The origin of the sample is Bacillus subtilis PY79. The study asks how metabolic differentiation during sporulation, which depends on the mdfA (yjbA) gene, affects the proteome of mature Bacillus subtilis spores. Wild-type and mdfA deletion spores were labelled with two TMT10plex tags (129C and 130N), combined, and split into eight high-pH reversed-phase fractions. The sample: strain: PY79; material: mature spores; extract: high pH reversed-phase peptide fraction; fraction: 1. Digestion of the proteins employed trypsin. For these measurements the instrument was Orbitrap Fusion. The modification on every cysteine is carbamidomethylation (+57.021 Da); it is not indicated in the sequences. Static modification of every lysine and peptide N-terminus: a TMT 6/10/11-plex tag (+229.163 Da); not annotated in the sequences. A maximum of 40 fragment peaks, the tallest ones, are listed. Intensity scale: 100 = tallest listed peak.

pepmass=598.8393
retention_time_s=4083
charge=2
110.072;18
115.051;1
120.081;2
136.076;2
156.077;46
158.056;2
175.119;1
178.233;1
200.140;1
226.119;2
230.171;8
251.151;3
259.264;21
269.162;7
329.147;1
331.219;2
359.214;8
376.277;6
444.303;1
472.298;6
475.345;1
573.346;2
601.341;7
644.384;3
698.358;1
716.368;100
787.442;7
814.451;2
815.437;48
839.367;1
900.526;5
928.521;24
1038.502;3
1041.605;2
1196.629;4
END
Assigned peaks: b4 = 716.368, b5 = 815.437, y1 = 156.077, b6 = 928.521, immonium H = 110.072, intact tag = 230.171, b1 = 359.214, b3 = 601.341, y2 = 269.162, a5 = 787.442, b2 = 472.298, a6 = 900.526, y2-H2O = 251.151, b7 = 1041.605, a1 = 331.219, a3 = 573.346, a2 = 444.303, b4-H2O = 698.358
Shortlist:
- ELEDVLLH (prob. 0.99)
Formula: C51[13C]4H90N11[15N]O17
Precursor mass error: -0.9 ppm
Bond coverage: 7 of 7
Protein: Uncharacterized protein YugN (yugN, O05246)
Taxon: Bacillus subtilis
Precursor neutral mass: 1195.664 Da
Stretches of unproven order: none